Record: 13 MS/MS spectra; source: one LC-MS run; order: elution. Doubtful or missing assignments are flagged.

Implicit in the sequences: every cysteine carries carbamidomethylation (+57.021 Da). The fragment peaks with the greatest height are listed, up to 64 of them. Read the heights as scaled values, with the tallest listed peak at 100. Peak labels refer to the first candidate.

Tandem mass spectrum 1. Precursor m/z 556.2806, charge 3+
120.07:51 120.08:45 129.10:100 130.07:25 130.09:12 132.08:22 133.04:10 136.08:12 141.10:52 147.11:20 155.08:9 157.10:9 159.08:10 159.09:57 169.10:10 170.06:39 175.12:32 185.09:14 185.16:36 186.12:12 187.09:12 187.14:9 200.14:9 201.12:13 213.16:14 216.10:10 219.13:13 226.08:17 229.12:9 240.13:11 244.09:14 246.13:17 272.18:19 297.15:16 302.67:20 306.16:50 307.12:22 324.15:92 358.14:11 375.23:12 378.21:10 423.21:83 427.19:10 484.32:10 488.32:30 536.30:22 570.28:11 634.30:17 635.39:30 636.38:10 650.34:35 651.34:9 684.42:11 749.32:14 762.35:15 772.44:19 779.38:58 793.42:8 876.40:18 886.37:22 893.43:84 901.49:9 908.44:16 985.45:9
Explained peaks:
120.08  Imm-F
175.12  y1
240.13  b2-H2O
375.23  y3
488.32  y4
635.39  y5
772.44  y6
901.49  y7
Proposed peptide: KETSGDFEHFLVTR picked at isotope +1
Certainty: 0.90
Formula: C74H112N20O24; Calculated mass: 1664.8158 Da; Species: Echinococcus multilocularis

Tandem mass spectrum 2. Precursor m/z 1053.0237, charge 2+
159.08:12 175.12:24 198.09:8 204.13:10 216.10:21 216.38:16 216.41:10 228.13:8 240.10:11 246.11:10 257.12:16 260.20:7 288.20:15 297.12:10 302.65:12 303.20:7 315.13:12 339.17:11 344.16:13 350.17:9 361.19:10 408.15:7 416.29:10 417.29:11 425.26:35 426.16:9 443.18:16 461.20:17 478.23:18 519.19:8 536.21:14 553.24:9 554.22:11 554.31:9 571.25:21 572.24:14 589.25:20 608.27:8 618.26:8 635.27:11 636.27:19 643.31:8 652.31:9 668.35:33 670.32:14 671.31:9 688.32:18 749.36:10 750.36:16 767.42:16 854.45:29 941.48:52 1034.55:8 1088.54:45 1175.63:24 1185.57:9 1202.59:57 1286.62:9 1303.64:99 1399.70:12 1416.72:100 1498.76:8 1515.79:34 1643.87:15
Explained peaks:
159.08  b2
175.12  y1
198.09  int SQ-H2O
216.10  int SQ
228.13  int QV
246.11  b3
257.12  int QQ
288.20  y2
315.13  b4-H2O
344.16  int SQQ
425.26  y3
461.20  b5
554.31  y4
571.25  b6-H2O
572.24  b6-NH3
589.25  b6
668.35  y5
670.32  b7-H2O
671.31  b7-NH3
688.32  b7
767.42  y6
854.45  y7
941.48  y8
1088.54  y9
1185.57  y10-NH3
1202.59  y10
1286.62  y11-NH3
1303.64  y11
1399.70  y12-NH3
1416.72  y12
1498.76  y13-NH3
1515.79  y13
1643.87  y14
Proposed peptide: TGSSQQVLTNFSSVNEHLR picked at isotope +1
Certainty: 0.99
Formula: C88H142N28O32; Calculated mass: 2103.0345 Da; Species: Echinococcus multilocularis

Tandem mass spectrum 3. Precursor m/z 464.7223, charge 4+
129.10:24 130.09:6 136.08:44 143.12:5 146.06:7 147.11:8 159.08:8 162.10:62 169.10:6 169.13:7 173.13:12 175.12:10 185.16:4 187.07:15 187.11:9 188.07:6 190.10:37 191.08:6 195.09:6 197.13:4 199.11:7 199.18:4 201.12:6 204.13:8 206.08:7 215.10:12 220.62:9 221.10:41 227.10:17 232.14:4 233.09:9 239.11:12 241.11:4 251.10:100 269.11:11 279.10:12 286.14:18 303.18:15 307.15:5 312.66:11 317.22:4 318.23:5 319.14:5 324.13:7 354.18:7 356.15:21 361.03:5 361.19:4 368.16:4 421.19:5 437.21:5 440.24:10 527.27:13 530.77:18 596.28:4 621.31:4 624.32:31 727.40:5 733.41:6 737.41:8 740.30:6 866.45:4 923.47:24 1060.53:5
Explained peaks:
136.08  Imm-Y
159.08  int DA-CO
175.12  y1
187.07  int DA
187.11  int VD-CO
195.09  int HG
215.10  int VD
220.62  y4++
232.14  y2
241.11  int MH-CO
251.10  a2
269.11  int MH
279.10  b2
286.14  int VDA
303.18  y3
312.66  y6++
324.13  int HGE
354.18  y10+++
437.21  int HGEL
440.24  y4
527.27  y5
530.77  y10++
596.28  y11++
624.32  y6
737.41  y7
866.45  y8
923.47  y9
1060.53  y10
Proposed peptide: DYVDAVMHGELPSHAGR picked at isotope +2
Certainty: 0.99
Formula: C79H120N24O26S; Calculated mass: 1852.8526 Da; Species: Echinococcus multilocularis

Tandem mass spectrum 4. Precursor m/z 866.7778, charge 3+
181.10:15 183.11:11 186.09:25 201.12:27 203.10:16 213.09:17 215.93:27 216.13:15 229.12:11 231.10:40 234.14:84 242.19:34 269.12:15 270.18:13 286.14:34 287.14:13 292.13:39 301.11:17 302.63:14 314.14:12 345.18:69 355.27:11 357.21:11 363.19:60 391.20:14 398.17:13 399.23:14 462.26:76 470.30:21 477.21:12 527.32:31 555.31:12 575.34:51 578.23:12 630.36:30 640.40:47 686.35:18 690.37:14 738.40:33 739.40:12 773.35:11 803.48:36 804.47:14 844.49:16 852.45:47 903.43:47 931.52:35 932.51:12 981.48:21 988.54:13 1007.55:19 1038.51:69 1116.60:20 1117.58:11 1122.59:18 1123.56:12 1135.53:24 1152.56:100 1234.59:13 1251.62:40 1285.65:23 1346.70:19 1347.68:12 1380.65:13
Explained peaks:
186.09  int QG
201.12  int LD-CO
203.10  int TE-CO
213.09  int TE-H2O
216.13  y2-H2O
229.12  int LD
231.10  int TE
234.14  y2
242.19  b2
269.12  int GQT-H2O
286.14  int LDG
287.14  int GQT
292.13  int YQ
301.11  int NGE
314.14  int QGQ
345.18  y3-H2O
355.27  b3
357.21  int KLD
363.19  y3
391.20  int NYL
399.23  int LDGL
462.26  y4
470.30  b4
477.21  int YQGQ
527.32  b5
575.34  y5
640.40  b6
738.40  y6
803.48  b7
852.45  y7
931.52  b8
981.48  y8
988.54  b9
1038.51  y9
1116.60  b10
1135.53  y10-NH3
1152.56  y10
1234.59  y11-NH3
1251.62  y11
1346.70  b12
1380.65  y12
Proposed peptide: LKLDGLYQGQTEVNGENYLVESK picked at isotope +1
Certainty: 0.99
Formula: C114H181N29O40; Calculated mass: 2596.3021 Da; Species: Echinococcus multilocularis

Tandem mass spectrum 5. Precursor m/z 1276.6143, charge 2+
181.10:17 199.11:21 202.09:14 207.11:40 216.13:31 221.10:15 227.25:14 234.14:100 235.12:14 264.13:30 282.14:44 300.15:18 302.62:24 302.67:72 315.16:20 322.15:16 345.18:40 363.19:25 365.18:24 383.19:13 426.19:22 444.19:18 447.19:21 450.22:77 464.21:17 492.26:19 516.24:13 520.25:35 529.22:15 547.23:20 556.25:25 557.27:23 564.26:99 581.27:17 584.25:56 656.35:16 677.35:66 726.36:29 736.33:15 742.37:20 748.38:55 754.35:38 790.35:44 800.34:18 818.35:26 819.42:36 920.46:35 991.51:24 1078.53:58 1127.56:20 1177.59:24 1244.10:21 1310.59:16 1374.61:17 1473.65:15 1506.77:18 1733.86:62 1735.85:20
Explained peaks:
181.10  int PT-H2O
199.11  int PT
207.11  a2
216.13  y2-H2O
234.14  y2
235.12  int HP
282.14  int PTT-H2O
300.15  int PTT
315.16  int LNS
345.18  y3-H2O
363.19  y3
444.19  int PMSQ
447.19  int PTTM(+15.99)
450.22  y4
516.24  b5-H2O
547.23  y5-NH3
557.27  int PMSQL
564.26  y5
584.25  int PTTM(+15.99)H
677.35  y6
748.38  y7
754.35  b7-CH4SO
790.35  a7
800.34  b7-H2O
818.35  b7
819.42  y8
920.46  y9
991.51  y10
1078.53  y11
1177.59  y12
1374.61  b12
1733.86  y17
Proposed peptide: SFPTTM(+15.99)HPMSQLVSATAALNSESK picked at isotope +1
Certainty: 0.99
Formula: C108H175N29O38S2; Calculated mass: 2550.2094 Da; Species: Echinococcus multilocularis

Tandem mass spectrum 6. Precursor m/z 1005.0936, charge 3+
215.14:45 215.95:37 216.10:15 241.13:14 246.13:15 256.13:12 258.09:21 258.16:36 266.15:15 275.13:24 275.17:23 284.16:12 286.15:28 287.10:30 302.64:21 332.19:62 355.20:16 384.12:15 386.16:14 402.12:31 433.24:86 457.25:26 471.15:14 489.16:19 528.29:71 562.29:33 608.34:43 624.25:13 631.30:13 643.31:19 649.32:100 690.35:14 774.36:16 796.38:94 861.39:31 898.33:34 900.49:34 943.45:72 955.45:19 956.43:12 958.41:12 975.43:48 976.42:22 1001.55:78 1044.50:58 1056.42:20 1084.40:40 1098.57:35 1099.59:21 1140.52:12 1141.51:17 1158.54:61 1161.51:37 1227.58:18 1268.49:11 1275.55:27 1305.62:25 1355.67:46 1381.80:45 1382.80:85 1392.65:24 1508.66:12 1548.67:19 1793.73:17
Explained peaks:
266.15  int SPV-H2O
275.13  b2
284.16  int SPV
286.15  y2-NH3
386.16  b3-H2O
457.25  y4
528.29  y5
624.25  b5
643.31  y6
774.36  y7
861.39  y8
898.33  b7
956.43  y17-NH3++
958.41  y9-NH3
975.43  y9
1056.42  a8
1084.40  b8
1161.51  y10
1268.49  b10
1275.55  y11
1548.67  y13
Proposed peptide: HHEGYCNWPSPVSWNWNSMDAGPQR picked at isotope +1
Certainty: 0.99
Formula: C132H178N40O39S2; Calculated mass: 3011.2616 Da; Species: Echinococcus multilocularis

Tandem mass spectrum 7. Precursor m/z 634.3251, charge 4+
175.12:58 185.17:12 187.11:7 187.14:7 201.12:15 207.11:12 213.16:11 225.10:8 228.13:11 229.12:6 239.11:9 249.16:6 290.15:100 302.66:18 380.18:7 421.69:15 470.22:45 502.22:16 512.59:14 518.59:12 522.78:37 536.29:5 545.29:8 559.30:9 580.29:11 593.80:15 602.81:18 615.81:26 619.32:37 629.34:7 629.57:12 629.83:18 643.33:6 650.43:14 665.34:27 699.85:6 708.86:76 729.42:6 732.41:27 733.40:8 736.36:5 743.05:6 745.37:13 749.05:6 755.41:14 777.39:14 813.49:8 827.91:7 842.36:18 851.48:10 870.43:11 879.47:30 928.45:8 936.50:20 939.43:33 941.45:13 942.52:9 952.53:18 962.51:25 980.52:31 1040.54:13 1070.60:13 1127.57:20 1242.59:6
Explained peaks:
175.12  y1
187.11  int SV
201.12  int SL
207.11  a2
225.10  int HS
229.12  int LD
239.11  int TH
290.15  y2
502.22  y4
518.59  y14+++
522.78  y9++
559.30  b9++
580.29  y10++
593.80  b10-H2O++
602.81  b10++
615.81  y11++
619.32  b5
629.57  precursor-H2O++++
629.83  precursor-H2O++++ M+1
643.33  b11-H2O++
665.34  y12++
699.85  y13-H2O++
708.86  y13++
732.41  b6
745.37  b13++
777.39  y14++
827.91  y15++
851.48  a7
879.47  b7
928.45  y8-NH3
952.53  a8
962.51  b8-H2O
980.52  b8
Proposed peptide: SFRLDLFTHSVADVSSLRPDDR picked at isotope +1
Certainty: 0.99
Formula: C110H173N33O36; Calculated mass: 2532.2721 Da; Species: Echinococcus multilocularis

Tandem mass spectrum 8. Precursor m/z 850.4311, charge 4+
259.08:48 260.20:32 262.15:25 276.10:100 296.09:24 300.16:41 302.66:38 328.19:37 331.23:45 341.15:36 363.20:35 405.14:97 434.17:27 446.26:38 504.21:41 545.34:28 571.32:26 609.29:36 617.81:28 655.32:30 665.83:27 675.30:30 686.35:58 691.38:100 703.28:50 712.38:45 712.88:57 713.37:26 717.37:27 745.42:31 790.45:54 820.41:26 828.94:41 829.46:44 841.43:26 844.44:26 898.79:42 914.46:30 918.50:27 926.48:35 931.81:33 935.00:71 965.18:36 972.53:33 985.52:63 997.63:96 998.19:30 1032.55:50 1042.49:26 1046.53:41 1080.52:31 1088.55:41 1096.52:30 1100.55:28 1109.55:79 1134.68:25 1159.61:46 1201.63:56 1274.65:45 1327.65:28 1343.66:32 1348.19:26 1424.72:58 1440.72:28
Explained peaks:
259.08  b2-NH3
276.10  b2
300.16  int DLA
328.19  int EVV
331.23  y3
341.15  b3-CH4SO
405.14  b3
434.17  int FGND
446.26  y4
504.21  b4
545.34  y5
828.94  y15++
898.79  y24+++
926.48  y17-NH3++
931.81  y25+++
935.00  y17++
985.52  y18++
Proposed peptide: M(+15.99)QEVVVFGNDYKTPDGTGIRDYIHVVDLAK picked at isotope +3
Certainty: 0.75
Other candidates: M(+15.99)QEVVVFGN(+0.98)DYKTPDGTGIRDYIHVVDLAK picked at isotope +2 - 0.15
Species: Echinococcus multilocularis

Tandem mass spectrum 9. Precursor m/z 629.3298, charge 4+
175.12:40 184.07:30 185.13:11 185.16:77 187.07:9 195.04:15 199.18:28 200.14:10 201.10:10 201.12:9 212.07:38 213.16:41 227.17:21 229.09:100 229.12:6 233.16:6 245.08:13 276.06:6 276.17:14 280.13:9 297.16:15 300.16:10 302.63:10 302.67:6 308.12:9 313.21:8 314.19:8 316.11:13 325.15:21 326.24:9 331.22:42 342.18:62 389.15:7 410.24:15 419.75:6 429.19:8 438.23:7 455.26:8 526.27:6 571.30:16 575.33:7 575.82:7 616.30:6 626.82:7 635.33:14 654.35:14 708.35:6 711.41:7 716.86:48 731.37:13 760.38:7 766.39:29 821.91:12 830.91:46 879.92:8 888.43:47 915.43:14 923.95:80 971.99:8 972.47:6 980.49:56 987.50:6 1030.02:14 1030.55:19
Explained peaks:
175.12  y1
185.13  int LA
185.16  int LV-CO
187.07  int AD
199.18  int LL-CO
201.10  a2
201.12  int EV-CO
212.07  b2-NH3
213.16  int LV
227.17  int LL
229.09  b2
229.12  int EV
245.08  int DE
300.16  int LAD
313.21  y2-H2O
314.19  a3
316.11  int ADE
325.15  b3-NH3
326.24  int LLV
331.22  y2
342.18  b3
438.23  b4-NH3
455.26  b4
526.27  y4-NH3
571.30  y9++
616.30  y15+++
626.82  y10-NH3++
635.33  y10++
708.35  y11-NH3++
716.86  y11++
760.38  y6-NH3
766.39  y12++
821.91  y13-H2O++
830.91  y13++
879.92  y14-NH3++
888.43  y14++
915.43  y15-NH3++
923.95  y15++
980.49  y16++
987.50  y8-NH3
1030.02  y17++
Proposed peptide: NNLLVLADEVYQHNIYAPDRR picked at isotope +1
Certainty: 0.99
Formula: C111H173N33O34; Calculated mass: 2512.2823 Da; Species: Echinococcus multilocularis

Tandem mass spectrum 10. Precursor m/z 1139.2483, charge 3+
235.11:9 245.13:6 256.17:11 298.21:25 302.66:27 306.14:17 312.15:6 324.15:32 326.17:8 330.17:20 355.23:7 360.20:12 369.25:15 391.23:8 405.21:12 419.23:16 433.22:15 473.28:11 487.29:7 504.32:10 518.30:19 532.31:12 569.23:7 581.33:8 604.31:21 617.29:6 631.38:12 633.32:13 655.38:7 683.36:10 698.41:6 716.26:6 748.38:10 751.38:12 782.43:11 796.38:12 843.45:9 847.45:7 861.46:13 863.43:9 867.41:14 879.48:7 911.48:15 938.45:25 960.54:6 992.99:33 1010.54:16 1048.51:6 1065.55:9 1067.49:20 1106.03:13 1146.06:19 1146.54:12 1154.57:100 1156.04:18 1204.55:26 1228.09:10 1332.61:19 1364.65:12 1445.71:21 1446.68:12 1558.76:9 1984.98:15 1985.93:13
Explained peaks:
235.11  int AY
245.13  int FP
256.17  int LAA
298.21  b3
306.14  int AAY
312.15  int VTE-H2O
324.15  int PPE
330.17  int VTE
355.23  int LLQ
360.20  y3
369.25  b4
405.21  int AAYV
419.23  int LAAY
473.28  y4
504.32  a5
532.31  b5
631.38  b6
633.32  y5
796.38  y6
843.45  b8-H2O
861.46  b8
863.43  y15-H2O++
867.41  y7
938.45  y8
960.54  b9
992.99  y18++
1048.51  y19-H2O++
1067.49  y9
1106.03  y20++
1146.06  y21-NH3++
1154.57  y21++
1204.55  y10
1228.09  y22++
1332.61  y11
1445.71  y12
1558.76  y13
1984.98  y18
Proposed peptide: LLAAYVTEVFPPEPGSNALLQHEAAYCLGQR picked at isotope +1
Certainty: 0.99
Formula: C154H236N40O46S; Calculated mass: 3413.7078 Da; Species: Echinococcus multilocularis

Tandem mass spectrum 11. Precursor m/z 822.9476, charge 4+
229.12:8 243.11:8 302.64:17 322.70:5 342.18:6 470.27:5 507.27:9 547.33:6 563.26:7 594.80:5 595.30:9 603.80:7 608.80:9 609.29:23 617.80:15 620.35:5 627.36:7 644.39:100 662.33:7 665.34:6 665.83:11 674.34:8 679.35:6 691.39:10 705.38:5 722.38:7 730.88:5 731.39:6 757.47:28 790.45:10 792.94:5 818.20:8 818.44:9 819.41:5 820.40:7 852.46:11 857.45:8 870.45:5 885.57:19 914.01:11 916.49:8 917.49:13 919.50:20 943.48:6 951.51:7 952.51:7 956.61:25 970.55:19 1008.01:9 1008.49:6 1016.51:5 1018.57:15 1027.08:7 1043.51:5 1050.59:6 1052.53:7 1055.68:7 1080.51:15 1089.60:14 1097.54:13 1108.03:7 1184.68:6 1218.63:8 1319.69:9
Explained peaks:
229.12  int EV
243.11  b2
322.70  y5++
342.18  b3
470.27  int PPFK
547.33  y4
563.26  b5-NH3
608.80  b11-H2O++
609.29  b11-NH3++
617.80  b11++
627.36  y5-NH3
644.39  y5
662.33  b6-NH3
665.34  b12-H2O++
665.83  b12-NH3++
674.34  b12++
679.35  b6
722.38  b13-NH3++
730.88  b13++
731.39  b13++ M+1
757.47  y6
792.94  y14++
818.20  precursor-NH3++++
818.44  precursor-NH3++++ M+1
819.41  b8-H2O
820.40  b8-NH3
857.45  y15++
885.57  y7
914.01  y16++
943.48  b17-NH3++
956.61  y8
970.55  y17++
1008.01  b18-NH3++
1016.51  b18++
1018.57  y18-NH3++
1027.08  y18++
1043.51  b19-NH3++
1055.68  y9
1080.51  b10-NH3
1097.54  b10
1108.03  b20-NH3++
Proposed peptide: QNVTHVASPYHILLEEAEAEVAKLPPFKR picked at isotope +2
Certainty: 0.99
Formula: C150H236N40O43; Calculated mass: 3285.7510 Da; Species: Echinococcus multilocularis

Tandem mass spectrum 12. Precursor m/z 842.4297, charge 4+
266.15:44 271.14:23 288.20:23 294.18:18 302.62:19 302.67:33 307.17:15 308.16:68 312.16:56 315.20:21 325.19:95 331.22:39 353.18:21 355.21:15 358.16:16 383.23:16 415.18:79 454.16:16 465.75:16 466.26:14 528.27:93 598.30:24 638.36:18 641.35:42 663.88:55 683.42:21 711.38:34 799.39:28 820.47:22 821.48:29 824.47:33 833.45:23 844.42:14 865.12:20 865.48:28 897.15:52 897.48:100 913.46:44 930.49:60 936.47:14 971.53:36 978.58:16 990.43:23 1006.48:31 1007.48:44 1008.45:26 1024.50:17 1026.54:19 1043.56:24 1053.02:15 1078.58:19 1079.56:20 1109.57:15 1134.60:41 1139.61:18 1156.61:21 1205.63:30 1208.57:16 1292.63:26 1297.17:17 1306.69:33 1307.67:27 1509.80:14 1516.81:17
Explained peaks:
307.17  b3-H2O
308.16  b3-NH3
325.19  b3
799.39  y6
936.47  y7
1024.50  y17++
1053.02  y18++
1292.63  y11
1307.67  y23-H2O++
Proposed peptide: NPLPDVVQ(+0.98)SLVVGHQDYLVGADLHYDVFQK
Certainty: 0.40
Other candidates: NPLPDVVQSLVVGHQDYLVGADLHYDVFQK picked at isotope +1 - 0.10

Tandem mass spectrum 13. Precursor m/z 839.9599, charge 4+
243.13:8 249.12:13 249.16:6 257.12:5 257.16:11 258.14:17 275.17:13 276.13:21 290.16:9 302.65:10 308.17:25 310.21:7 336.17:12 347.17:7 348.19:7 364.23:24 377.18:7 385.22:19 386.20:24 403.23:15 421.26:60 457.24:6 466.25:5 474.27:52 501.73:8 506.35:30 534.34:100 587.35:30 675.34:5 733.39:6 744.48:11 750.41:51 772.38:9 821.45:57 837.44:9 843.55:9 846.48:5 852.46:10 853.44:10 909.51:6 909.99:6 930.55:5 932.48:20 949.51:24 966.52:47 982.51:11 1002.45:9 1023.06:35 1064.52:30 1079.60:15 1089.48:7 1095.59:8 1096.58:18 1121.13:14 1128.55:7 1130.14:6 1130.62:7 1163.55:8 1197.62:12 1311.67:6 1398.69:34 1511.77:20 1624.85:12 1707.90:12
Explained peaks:
243.13  int EI
249.12  int TF
257.12  int QQ
257.16  y2-H2O
258.14  y2-NH3
275.17  y2
276.13  int FQ
308.17  int LHG
310.21  int PIV
347.17  int FQA
348.19  int AYI
364.23  b3
377.18  int TFQ
385.22  y3-H2O
386.20  y3-NH3
403.23  y3
421.26  b4
457.24  y4-NH3
474.27  y4
506.35  a5
534.34  b5
587.35  y5
733.39  y6-NH3
744.48  b7
750.41  y6
821.45  y7
843.55  b8
852.46  b15++
932.48  y8-NH3
949.51  y8
966.52  b17++
1023.06  b18++
1079.60  b19++
1096.58  y9
1121.13  b20-H2O++
1197.62  y10
Proposed peptide: LLHGIPIVSPEFRDEIDLLTFQAYIAQQK picked at isotope +2
Certainty: 0.99
Formula: C156H244N38O44; Calculated mass: 3353.8024 Da; Species: Echinococcus multilocularis

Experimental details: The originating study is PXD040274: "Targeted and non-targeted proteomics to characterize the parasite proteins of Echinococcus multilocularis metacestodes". Source organism: Echinococcus multilocularis. Sample conditions: material: metacestode vesicle tissue; method: nanoLC C18, Q Exactive, data-dependent label-free. Digestion of the proteins employed trypsin. The peptide ions were fragmented by HCD.